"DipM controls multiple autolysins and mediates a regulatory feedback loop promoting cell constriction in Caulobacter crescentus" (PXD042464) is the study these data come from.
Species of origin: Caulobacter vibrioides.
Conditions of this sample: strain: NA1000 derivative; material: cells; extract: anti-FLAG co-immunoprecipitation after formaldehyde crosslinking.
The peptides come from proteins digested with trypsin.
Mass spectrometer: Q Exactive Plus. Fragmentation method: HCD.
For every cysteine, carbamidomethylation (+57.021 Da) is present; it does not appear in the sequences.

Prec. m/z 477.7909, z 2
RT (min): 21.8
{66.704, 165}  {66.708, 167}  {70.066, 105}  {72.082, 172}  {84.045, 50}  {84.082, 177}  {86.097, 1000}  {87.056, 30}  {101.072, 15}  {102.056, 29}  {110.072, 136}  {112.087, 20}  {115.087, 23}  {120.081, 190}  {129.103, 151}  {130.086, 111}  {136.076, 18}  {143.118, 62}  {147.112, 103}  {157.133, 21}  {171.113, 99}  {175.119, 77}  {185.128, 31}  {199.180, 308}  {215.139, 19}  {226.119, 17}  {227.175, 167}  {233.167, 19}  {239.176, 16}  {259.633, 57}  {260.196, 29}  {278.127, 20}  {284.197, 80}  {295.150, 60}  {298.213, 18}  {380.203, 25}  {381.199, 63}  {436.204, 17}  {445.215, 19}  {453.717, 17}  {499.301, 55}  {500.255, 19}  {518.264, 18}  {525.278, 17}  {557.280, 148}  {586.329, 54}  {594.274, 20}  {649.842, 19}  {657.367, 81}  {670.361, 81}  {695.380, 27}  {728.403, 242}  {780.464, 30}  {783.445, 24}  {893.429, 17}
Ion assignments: imm. P = 70.066; imm. V = 72.082; imm. Q-NH3 = 84.045; imm. L/I = 86.097; imm. Q = 101.072; imm. R-NH3 = 112.087; internal-LA-CO = 157.133; y1 = 175.119; internal-LA = 185.128; a2 = 199.180; b2 = 227.175; b3 = 298.213; y4 = 499.301; y5 = 586.329; y6 = 657.367; y7 = 728.403; b8 = 780.464
Ranked matches:
1. LLAASPVQR [99%]
Formula: C42H75N13O12; Calculated mass: 953.5658 Da; Mass error: +1.5 ppm; Matched intensity: 51%; Bonds covered: 5 of 8; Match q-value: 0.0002; Protein match: M23 family peptidoglycan-specific endopeptidase LdpA (ldpA, A0A0H3C7T9); Protein positions: 145-153